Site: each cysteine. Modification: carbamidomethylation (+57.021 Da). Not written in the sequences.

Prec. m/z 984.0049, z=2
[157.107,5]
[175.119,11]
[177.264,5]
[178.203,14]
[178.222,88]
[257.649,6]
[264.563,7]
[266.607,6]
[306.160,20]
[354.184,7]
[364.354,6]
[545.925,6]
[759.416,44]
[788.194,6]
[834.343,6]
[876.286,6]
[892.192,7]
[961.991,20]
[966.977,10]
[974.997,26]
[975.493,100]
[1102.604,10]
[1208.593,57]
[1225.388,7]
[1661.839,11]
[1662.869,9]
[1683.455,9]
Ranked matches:
#1 RLLNFDTELSTK(gg)EMR (90%)
Monoisotopic mass: 1965.9942 Da
Matched intensity: 56%
Bond coverage: 4 of 14
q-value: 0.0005
Precursor neutral mass: 1965.995 Da
Residues the ladder does not order: R1-D6, T7-L9, S10-E13
Ion assignments: prec-NH3++ (975.493), y9 (1208.593), b6 (759.416), prec-H2O++ (974.997), y2 (306.160), y1 (175.119), b13 (1661.839), b9 (1102.604), y1-H2O (157.107)

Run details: The sample derives from Homo sapiens. The sample: strain: HEK293T; material: cells; genotype: mysterin wild type overexpression; extract: K-ε-GG ubiquitin remnant peptide enrichment. Proteolytic enzyme: trypsin. MS instrument: Orbitrap Fusion Lumos | fragmentation: HCD.